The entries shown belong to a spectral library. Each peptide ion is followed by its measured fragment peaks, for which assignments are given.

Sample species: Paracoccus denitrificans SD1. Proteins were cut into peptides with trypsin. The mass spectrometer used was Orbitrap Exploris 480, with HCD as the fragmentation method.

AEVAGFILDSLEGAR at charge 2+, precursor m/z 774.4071
{108.1708, 5}
{110.0714, 5}
{120.0810, 23} immonium F
{129.0659, 3} AG internal
{129.1022, 4}
{130.0652, 18}
{130.8481, 5}
{136.0755, 4}
{143.1179, 8} VA-CO internal
{155.0814, 4}
{159.0767, 4}
{159.0917, 15}
{171.1126, 10} VA internal
{173.0922, 22} a2
{173.1285, 4} SL-CO internal
{175.1190, 17} y1
{187.1442, 79}
{200.1025, 4}
{201.0870, 100} b2
{201.1244, 5} SL internal
{205.0975, 4} GF internal
{215.1390, 16}
{228.1341, 7} VAG internal
{233.1649, 4} FI-CO internal
{242.1498, 5}
{244.1074, 5}
{255.1338, 3}
{261.1593, 4} FI internal
{272.1251, 4}
{272.1606, 12} a3
{276.1345, 11} AGF internal
{282.1450, 4} b3-H2O
{287.1348, 3}
{289.1615, 5}
{300.1554, 55} b3
{303.1342, 3}
{303.1772, 18} y3
{318.1812, 6} GFI internal
{328.1515, 5}
{329.1448, 7}
{339.1669, 4}
{347.1709, 4}
{347.2086, 5}
{360.1659, 7}
{361.2222, 5}
{371.1919, 10} b4
{375.2024, 5} VAGF internal
{382.2084, 4}
{383.1928, 4}
{388.1620, 5}
{389.2192, 8} AGFI internal
{400.2191, 8} a5
{402.2021, 3}
{415.2331, 5}
{428.2147, 9} b5
{432.2187, 10} y4
{471.2540, 4}
{473.2409, 6}
{476.2070, 9}
{486.2374, 4}
{487.2317, 4}
{496.2749, 4}
{504.2453, 4}
{518.2644, 5}
{530.2640, 8}
{545.3047, 4} y5
{546.3004, 12}
{547.2884, 11} a6
{557.2744, 4} b6-H2O
{570.3277, 4}
{575.2825, 16} b6
{589.2999, 4}
{617.3331, 3}
{632.3352, 41} y6
{643.3460, 4}
{660.3724, 4} a7
{688.3605, 4} b7
{695.3788, 4}
{730.8970, 4}
{747.3628, 54} y7
{789.3849, 26}
{809.9307, 10}
{842.4333, 4} y8-H2O
{851.9417, 3}
{859.4594, 5}
{859.9628, 6}
{860.4478, 98} y8
{888.4533, 13}
{973.5311, 81} y9
{1035.5210, 29}
{1053.0450, 5}
{1120.6000, 33} y10
{1148.6038, 16}
{1177.6208, 98} y11
{1248.6587, 60} y12
{1261.7026, 8}
{1347.7266, 11} y13
{1389.7513, 9}
{1460.7830, 5}
{1547.8156, 5}
Match confidence: secure